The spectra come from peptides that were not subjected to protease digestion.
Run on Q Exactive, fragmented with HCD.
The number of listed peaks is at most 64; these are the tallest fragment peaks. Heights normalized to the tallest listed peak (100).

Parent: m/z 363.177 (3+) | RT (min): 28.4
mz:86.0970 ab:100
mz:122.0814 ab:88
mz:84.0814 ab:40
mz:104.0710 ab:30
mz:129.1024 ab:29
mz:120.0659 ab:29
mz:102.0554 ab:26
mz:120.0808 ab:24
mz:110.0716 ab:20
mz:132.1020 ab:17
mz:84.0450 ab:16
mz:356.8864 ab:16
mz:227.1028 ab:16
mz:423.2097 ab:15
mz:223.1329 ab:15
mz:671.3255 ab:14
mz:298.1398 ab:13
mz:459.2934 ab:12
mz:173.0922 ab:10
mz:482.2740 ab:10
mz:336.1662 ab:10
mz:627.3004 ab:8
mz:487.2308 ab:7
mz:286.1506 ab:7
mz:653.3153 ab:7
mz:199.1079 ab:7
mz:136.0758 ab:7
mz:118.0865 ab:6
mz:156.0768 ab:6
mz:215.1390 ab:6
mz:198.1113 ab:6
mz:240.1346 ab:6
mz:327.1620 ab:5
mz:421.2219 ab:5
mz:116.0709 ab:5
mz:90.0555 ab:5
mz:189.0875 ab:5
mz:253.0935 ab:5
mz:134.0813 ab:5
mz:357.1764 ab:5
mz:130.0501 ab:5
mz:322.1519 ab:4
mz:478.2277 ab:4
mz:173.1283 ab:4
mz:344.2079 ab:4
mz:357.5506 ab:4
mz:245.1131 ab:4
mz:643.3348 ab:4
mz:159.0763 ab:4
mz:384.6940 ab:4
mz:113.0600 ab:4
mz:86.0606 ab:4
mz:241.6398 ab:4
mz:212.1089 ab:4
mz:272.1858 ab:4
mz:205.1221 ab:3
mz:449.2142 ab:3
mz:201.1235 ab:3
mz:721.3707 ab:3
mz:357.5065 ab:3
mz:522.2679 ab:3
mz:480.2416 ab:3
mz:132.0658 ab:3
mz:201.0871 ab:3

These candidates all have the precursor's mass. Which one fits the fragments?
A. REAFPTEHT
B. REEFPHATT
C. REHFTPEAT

(C)

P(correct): 0.99
Peak labels: immonium E-H2O (84.05); y1-H2O (102.06); immonium H (110.07); y1 (120.07); immonium F (120.08); y2-H2O (173.09); b3²⁺ (212.11); b2 (286.15); internal PEA (298.14); b5-H2O²⁺ (327.16); b5²⁺ (336.17); parent-H2O³⁺ (357.18); b6²⁺ (384.69); b3 (423.21); b7²⁺ (449.21); a5 (643.33); b5-H2O (653.32); b5 (671.33)